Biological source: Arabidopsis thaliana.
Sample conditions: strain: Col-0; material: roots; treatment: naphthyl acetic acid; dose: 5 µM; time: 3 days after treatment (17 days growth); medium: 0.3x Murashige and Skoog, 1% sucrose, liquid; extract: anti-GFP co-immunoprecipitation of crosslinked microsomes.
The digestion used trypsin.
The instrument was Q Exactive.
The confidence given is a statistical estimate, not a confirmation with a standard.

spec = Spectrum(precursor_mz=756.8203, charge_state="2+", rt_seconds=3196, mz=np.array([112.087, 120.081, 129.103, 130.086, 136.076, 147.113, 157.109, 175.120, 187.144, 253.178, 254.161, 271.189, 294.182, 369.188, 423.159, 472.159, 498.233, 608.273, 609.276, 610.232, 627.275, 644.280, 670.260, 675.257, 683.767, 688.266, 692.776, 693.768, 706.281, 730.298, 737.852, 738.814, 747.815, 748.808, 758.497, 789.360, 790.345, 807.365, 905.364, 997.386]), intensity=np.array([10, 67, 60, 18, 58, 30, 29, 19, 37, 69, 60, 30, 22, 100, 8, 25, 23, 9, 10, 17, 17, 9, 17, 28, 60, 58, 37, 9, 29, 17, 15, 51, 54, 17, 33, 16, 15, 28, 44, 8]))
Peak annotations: 147.11 y1 | 294.18 y2 | 254.16 b2 | 369.19 b3 | 498.23 b4 | 627.28 b5 | 790.35 b6 | 472.16 b7²⁺ | 610.23 b9²⁺ | 683.77 b10²⁺ | 129.10 y1-H2O | 130.09 y1-NH3 | 706.28 y5-NH3 | 670.26 y10-NH3²⁺ | 675.26 b10-NH3²⁺ | 747.82 prec-H2O²⁺ | 112.09 Imm-R-NH3 | 120.08 Imm-F | 136.08 Imm-Y
Peptide matches:
1) RPDEEYDYLFK and a calcium ion in place of two protons (+37.947 Da), position not fixed by the fragments (confidence 90%)